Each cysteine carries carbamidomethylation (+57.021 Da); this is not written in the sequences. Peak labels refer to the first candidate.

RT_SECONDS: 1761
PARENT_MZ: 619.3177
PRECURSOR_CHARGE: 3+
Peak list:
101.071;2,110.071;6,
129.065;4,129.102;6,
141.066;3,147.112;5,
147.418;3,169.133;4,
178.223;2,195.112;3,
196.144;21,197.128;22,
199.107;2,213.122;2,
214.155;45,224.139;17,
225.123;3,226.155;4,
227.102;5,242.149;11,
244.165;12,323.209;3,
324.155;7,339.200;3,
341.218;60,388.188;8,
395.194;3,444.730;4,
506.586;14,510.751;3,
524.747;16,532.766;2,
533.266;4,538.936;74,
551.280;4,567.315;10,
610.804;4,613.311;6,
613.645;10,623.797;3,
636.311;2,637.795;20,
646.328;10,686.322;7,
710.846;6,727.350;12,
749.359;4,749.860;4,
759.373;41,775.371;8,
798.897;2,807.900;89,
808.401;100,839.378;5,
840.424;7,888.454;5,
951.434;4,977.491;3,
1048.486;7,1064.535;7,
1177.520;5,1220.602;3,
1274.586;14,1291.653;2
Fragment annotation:
y1 +K: 147.112
y2 +P: 244.165
y3 +P: 341.218
y5 +PE: 567.315
y6 +C: 727.350
y7 +L: 840.424
y8 +H: 977.491
y9 +S: 1064.535
y9^2: 532.766
y11 +GV: 1220.602
y11^2: 610.804
y12 +A: 1291.653
y12^2: 646.328
y13^2 +E: 710.846
y14^2 +P: 759.373
y14^3: 506.586
y15^2 +P: 807.900
y15^3: 538.936
b2 +QL: 242.149
b3 +P: 339.200
y1-H2O: 129.102
y2-H2O: 226.155
y3-H2O: 323.209
y12-NH3: 1274.586
y12-NH3^2: 637.795
y15-H2O^2: 798.897
b2-H2O: 224.139
b2-NH3: 225.123
b14-H2O^2: 749.359
b14-NH3^2: 749.860
a1: 101.071
a2: 214.155
prec-H2O^3: 613.311
prec-NH3^3: 613.645
int. AG: 129.065
int. PP: 195.112
int. PE-CO: 199.107
int. PE: 227.102
int. PPE: 324.155
int. PPEA: 395.194
int. PPEAGV: 551.280
immonium H: 110.071
y15^2 13C: 808.401
Assignment: QLPPEAGVSHLCPEPPK, high
Mods: only the fixed ones; Theoretical neutral mass: 1854.9298 Da; Error: +0.8 ppm; Order not shown by the fragments: Q1-L2, G7-V8, P13-E14

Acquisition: Conditions of this sample: run type: standard; material: synthetic tryptic peptide pool. Mass spectrometer: Orbitrap Fusion ETD. Fragmentation method: HCD. Origin: chemical peptide synthesis.